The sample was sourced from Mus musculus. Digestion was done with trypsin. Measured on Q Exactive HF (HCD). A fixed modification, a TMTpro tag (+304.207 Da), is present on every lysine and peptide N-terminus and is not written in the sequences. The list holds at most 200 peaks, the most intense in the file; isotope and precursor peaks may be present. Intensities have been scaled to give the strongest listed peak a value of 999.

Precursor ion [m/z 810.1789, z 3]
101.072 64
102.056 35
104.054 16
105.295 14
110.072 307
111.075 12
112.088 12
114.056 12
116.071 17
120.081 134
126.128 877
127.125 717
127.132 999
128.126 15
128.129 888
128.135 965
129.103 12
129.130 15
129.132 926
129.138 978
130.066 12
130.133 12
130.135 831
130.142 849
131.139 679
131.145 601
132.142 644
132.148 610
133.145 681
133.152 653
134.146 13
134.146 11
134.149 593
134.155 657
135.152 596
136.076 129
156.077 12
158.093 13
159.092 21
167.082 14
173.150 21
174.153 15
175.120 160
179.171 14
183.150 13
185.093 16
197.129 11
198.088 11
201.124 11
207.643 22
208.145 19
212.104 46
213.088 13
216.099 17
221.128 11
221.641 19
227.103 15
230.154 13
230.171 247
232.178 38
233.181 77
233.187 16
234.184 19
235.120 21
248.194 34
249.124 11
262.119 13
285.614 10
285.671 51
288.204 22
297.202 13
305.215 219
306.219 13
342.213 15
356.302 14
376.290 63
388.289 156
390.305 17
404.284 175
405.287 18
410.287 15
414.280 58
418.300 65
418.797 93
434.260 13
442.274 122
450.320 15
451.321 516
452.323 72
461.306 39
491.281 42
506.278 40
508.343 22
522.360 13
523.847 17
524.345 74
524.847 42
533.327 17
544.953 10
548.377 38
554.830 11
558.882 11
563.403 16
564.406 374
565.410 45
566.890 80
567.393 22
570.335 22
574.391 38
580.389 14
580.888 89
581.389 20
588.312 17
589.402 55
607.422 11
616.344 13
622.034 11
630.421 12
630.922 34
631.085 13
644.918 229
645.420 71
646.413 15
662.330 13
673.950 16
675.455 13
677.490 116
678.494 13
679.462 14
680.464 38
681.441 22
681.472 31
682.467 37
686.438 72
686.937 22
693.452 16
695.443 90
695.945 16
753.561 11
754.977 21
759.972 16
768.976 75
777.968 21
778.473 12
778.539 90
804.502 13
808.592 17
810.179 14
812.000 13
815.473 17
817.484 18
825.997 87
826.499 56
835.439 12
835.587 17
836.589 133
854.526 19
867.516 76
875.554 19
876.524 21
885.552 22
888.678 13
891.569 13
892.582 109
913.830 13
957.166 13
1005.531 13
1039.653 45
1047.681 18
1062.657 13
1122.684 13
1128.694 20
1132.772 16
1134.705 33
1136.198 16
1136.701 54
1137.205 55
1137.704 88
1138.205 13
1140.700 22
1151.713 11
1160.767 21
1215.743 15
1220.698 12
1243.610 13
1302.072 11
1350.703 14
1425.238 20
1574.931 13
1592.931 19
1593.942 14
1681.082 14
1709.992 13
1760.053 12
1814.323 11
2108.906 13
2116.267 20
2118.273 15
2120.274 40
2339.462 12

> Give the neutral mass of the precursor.
Result 2427.515 Da; calc: (m/z − 1.00728) × 3.

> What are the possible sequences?
VKPNLQTFNTILK
Est. probability: 99%

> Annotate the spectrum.
127.13 [reporter ion] | 129.14 [reporter ion] | 128.14 [reporter ion] | 129.13 [reporter ion] | 128.13 [reporter ion] | 126.13 [reporter ion] | 130.14 [reporter ion] | 130.14 [reporter ion] | 127.13 [reporter ion] | 133.15 [reporter ion] | 131.14 [reporter ion] | 134.16 [reporter ion] | 133.15 [reporter ion] | 132.14 [reporter ion] | 132.15 [reporter ion] | 131.15 [reporter ion] | 135.15 [reporter ion] | 134.15 [reporter ion] | 451.32 [y1] | 564.41 [y2] | 644.92 [b6^2] | 305.22 [intact tag] | 404.28 [b1] | 120.08 [imm. F] | 836.59 [b2] | 677.49 [y3] | 892.58 [y5] | 418.80 [b2^2] | 778.54 [y4] | 695.44 [b7^2] | 580.89 [b5^2] | 826.00 [b9^2] | 867.52 [b10-18^2] | 768.98 [b8^2] | 524.35 [b4^2] | 686.44 [b7-18^2] | 452.32 [y1 13C] | 645.42 [b6^2 13C] | 101.07 [imm. Q] | 376.29 [a1] | 826.50 [b9^2 13C] | 212.10 [PN internal] | 565.41 [y2 13C] | 1039.65 [y6] | 524.85 [b4^2 13C] | 686.94 [b7-18^2 13C] | 1140.70 [y7] | 1160.77 [b5] | 876.52 [b10^2] | 581.39 [b5^2 13C] | 1592.93 [y11] | 875.55 [y5-17] | 1047.68 [b4] | 817.48 [b9-17^2] | 405.29 [b1 13C] | 216.10 [NT internal] | 695.95 [b7^2 13C] | 1132.77 [a5] | 759.97 [b8-18^2] | 129.13 [reporter ion] | 128.13 [reporter ion] | 410.29 [b2-17^2] | 1593.94 [y11 13C] | 810.18 [parent^3] | 678.49 [y3 13C] | 1122.68 [y7-18] | 804.50 [parent-17^3] | 262.12 [FN internal] | 1574.93 [y11-18] | 134.15 [reporter ion] | 306.22 [intact tag 13C] | 130.13 [reporter ion] | 249.12 [TF internal] | 134.15 [reporter ion] | 198.09 [NT-18 internal] | 221.13 [TF-28 internal]

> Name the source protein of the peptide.
Small ribosomal subunit protein mS39 (Ptcd3, Q14C51), residues 327 to 339.

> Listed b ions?
b1, b2, b4, b5, b6, b7, b8, b9 and b10.

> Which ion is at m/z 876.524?
The ion at m/z 876.524 is b10^2, corresponding to the first 10 residues (VKPNLQTFNT), charge 2+.